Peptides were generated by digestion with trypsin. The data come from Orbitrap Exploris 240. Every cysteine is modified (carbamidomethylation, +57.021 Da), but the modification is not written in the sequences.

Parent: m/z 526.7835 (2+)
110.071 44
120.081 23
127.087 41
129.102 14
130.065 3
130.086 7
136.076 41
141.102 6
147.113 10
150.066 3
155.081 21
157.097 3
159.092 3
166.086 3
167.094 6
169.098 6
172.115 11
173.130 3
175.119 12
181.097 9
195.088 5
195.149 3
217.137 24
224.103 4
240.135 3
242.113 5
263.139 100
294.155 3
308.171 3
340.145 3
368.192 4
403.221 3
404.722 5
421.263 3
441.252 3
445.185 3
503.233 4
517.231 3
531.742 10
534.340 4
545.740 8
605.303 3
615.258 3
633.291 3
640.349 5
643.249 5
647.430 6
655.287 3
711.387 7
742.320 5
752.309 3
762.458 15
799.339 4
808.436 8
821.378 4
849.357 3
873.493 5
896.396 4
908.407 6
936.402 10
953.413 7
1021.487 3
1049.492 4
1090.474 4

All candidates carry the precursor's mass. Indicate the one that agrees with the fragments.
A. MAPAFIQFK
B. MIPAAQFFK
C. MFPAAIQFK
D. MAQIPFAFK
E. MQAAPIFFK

B, MIPAAQFFK.

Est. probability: 99%
Peaks accounted for: 147.11 y1; 441.25 y3; 640.35 y5; 711.39 y6; 808.44 y7; 404.72 y7++; 129.10 y1-H2O; 130.09 y1-NH3; 217.14 a2; 120.08 imm. F